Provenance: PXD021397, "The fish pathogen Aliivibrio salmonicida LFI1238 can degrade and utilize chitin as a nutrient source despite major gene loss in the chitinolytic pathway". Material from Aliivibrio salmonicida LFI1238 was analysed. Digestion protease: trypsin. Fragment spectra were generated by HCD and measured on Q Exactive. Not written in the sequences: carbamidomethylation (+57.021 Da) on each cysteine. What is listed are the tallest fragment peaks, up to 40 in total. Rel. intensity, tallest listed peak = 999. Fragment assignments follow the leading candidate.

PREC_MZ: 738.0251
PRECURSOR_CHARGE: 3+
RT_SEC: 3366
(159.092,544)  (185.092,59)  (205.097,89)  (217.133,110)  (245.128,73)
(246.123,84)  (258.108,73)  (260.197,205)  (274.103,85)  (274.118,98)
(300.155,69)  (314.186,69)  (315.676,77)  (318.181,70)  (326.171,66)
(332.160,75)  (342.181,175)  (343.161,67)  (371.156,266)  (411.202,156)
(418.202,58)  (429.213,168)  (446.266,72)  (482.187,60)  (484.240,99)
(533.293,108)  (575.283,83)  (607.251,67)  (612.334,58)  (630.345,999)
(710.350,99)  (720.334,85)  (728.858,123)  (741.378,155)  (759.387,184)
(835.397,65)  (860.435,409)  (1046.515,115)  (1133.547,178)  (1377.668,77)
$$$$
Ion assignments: 630.35 y6, 159.09 Imm-W, 860.44 y8, 371.16 internal-EPSG, 260.20 y2, 759.39 y7, 1133.55 y10, 342.18 internal-PPF, 429.21 b4-H2O, 741.38 y7-H2O, 728.86 y13-H2O++, 1046.52 y9, 217.13 internal-PF-CO, 533.29 y5, 484.24 internal-PSGEL, 274.12 internal-SW, 205.10 b2, 274.10 internal-SGE, 720.33 b7-H2O, 246.12 internal-SW-CO, 575.28 b6, 1377.67 y12, 315.68 y6++, 332.16 internal-AYP, 245.13 internal-PF, 258.11 internal-EGA, 318.18 b3, 300.16 internal-GIE, 835.40 b8, 185.09 internal-PS, 612.33 y6-H2O
Peptide call: FGIEGAYPPFSWTEPSGELK
Probability: 0.99
Other possibilities: none in contention
Share of listed intensity explained: 88%; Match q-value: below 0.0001; Source protein: Arginine/ornithine periplasmic binding protein-dependent transporter (aotJ, B6EH61); Neutral mass: 2211.053 Da; Order not fixed by the main ion series: F1-G2, E4-A6, Y7-P8, P9-F10, S16-E18, L19-K20